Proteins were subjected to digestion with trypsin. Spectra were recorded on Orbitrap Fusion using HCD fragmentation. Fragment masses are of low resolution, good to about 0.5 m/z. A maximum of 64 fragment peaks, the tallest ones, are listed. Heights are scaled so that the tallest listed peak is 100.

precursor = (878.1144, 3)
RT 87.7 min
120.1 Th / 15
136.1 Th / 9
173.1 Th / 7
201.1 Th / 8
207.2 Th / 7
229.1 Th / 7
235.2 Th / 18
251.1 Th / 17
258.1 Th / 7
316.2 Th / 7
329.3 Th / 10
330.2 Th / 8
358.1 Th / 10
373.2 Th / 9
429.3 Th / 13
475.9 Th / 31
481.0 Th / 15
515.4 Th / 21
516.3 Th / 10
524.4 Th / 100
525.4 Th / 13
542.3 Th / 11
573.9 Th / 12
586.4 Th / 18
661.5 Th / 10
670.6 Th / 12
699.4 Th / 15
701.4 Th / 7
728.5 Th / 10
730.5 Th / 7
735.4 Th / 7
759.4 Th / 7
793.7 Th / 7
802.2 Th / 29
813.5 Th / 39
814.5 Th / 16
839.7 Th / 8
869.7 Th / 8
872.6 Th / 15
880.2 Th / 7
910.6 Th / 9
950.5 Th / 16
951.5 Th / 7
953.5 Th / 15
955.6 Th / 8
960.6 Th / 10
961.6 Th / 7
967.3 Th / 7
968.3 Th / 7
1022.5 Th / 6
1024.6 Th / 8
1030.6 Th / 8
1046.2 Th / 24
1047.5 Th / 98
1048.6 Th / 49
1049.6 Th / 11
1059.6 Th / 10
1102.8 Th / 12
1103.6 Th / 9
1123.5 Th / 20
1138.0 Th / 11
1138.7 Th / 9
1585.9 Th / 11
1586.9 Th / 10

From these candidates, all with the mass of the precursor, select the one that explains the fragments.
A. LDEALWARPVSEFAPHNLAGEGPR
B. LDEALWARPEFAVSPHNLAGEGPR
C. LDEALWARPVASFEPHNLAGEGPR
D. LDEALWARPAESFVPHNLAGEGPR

D, LDEALWARPAESFVPHNLAGEGPR. Matched b and y ions per candidate: 27 for A, 27 for B, 27 for C and 30 for D.

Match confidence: 0.99
Fragment ions:
y3: 329.3
y5: 515.4
y5^2+: 258.1
y6: 586.4
y7: 699.4
y8: 813.5
y9: 950.5
y9^2+: 475.9
y10: 1047.5
y10^2+: 524.4
y11^2+: 573.9
y16^2+: 839.7
y18^2+: 953.5
y19^2+: 1046.2
y20^2+: 1102.8
y21^2+: 1138.0
y21^3+: 759.4
y22^3+: 802.2
b2: 229.1
b3: 358.1
b4: 429.3
b5: 542.3
b6: 728.5
b8: 955.6
b10: 1123.5
b12^2+: 670.6
b14: 1585.9
b14^2+: 793.7
b16^2+: 910.6
b19^2+: 1059.6
y10-NH3: 1030.6
b12-H2O^2+: 661.5
a2: 201.1
F immonium: 120.1
y8 iso1: 814.5
y9 iso1: 951.5
y10 iso1: 1048.6
b14 iso1: 1586.9